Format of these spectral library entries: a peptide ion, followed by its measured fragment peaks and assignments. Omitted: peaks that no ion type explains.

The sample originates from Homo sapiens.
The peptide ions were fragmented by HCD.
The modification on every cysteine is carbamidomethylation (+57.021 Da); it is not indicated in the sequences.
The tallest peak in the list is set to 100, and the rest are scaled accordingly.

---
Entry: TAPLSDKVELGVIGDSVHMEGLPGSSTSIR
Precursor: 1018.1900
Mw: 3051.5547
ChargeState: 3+
mz: [804.419,960.834,1234.627,1103.572,974.524,1371.670,686.337,541.301,1000.499,1170.590,413.205,921.954,1000.000,865.415,1056.535,812.456,270.144,779.390,1335.659,917.503,1121.057,941.497,1729.829]
intensity: [100,47,37,33,33,27,27,19,19,18,15,14,14,8,8,8,8,7,7,6,6,6,5]
assignment: ["y8","y28+++","y12","y11","y10","y13","y13++","internal PLSDK","y20++ isotope","y23++","internal PLSD","y18++","y20++","y17++","y21++","b8","b3","y15++","y26++","y9","y22++","b9","y17"]
Assignment confidence: firm, 99%

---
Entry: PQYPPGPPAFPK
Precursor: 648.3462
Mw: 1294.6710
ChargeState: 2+
mz: [226.118,907.504,810.451,198.123,244.165,389.181,656.376,567.292,454.255,713.398,1070.565,147.113,517.277,136.076,405.728,129.102,415.197,413.218,120.081,323.171,233.128,252.134,420.223,391.233,155.081,226.155,130.086,559.324,640.309,261.123,486.234,266.150,349.187,372.155]
intensity: [100,63,29,22,21,18,15,14,14,13,12,9,8,8,7,7,6,5,5,5,5,4,4,4,4,3,3,3,3,3,3,2,2,2]
assignment: ["b2","y9","y8","a2","y2","b3","y6","internal PGPPAF","y9++","y7","y10","y1","internal PPGPPA","Imm-Y","y8++","y1-H2O","internal YPPG","internal PPAF","Imm-F","internal GPPA","internal YP-CO","internal PPG","internal PGPPA","y3","internal PG","y2-H2O","y1-NH3","y5","b6","internal YP","b4","internal PPA","internal PPGP","b3-NH3"]
Assignment confidence: firm, 99%

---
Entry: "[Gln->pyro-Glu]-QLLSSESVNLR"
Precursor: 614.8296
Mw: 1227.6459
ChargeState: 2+
mz: [588.345,891.449,804.417,717.386,338.206,402.244,425.238,501.313,175.118,201.123,173.128,288.201,407.228,393.707,873.440,310.211,199.180,197.128,183.112,786.405,397.245,286.102,175.071,385.219,217.081,699.374,494.259,157.060,225.123,199.071,304.113,227.175,570.336,1004.533,623.300,710.335,158.092,391.146,228.134,437.225]
intensity: [100,99,94,72,39,35,31,23,22,16,16,14,14,13,12,11,10,10,10,9,8,7,7,7,7,7,6,6,5,5,4,4,2,2,2,2,2,2,2,1]
assignment: ["y5","y8","y7","y6","b3","y3","b4","y4","y1","internal LS","internal LS-CO","y2","b4-H2O","y7-H2O++","y8-H2O","a3","internal LL-CO","a2","internal LS-H2O","y7-H2O","a4","internal SSE-H2O","internal SS","y3-NH3","internal SE","y6-H2O","b5-H2O","internal SS-H2O","b2","internal SE-H2O","internal SSE","internal LL","y5-H2O","y9","b6-H2O","b7-H2O","y1-NH3","internal SSES","internal NL","y8-H2O++"]
Assignment confidence: firm, 99%

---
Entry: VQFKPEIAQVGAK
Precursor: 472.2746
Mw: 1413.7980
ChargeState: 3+
mz: [912.518,129.103,649.865,456.762,573.337,201.124,228.135,276.172,649.370,374.241,686.421,520.811,275.172,211.109,227.103,147.113,120.081,815.463,502.304,539.283,585.342,638.352,658.374,340.189,130.087,200.103,729.396,199.108,594.846,594.349,218.150,1040.606]
intensity: [100,89,49,28,26,22,20,19,17,17,16,15,14,13,12,12,10,10,10,9,9,8,8,7,6,6,6,6,5,5,4,4]
assignment: ["y9","y1-H2O","y12-NH3++","y9++","y6","y2-NH3","b2","internal FK","y12-H2O++","y4","y7","y10++","y3","b2-NH3","internal PE","y1","Imm-F","y8","y5","internal PEIAQ","y11-H2O++","internal PEIAQV","y12++","internal PEI","y1-NH3","internal AQ","b6","internal PE-CO","y11++ isotope","y11++","y2","y10"]
Assignment confidence: firm, 99%

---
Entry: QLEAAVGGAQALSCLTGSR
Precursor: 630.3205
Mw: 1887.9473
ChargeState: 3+
mz: [780.366,175.119,101.071,693.333,893.452,964.486,420.220,533.303,726.376,319.172,102.055,214.118,242.149,496.239,225.122]
intensity: [100,57,42,40,38,36,31,26,26,26,25,25,19,18,15]
assignment: ["y7","y1","a1","y6","y8","y9","y4","y5","b8","y3","Imm-E","internal VGG","b2","b5-NH3","b2-NH3"]
Assignment confidence: firm, 99%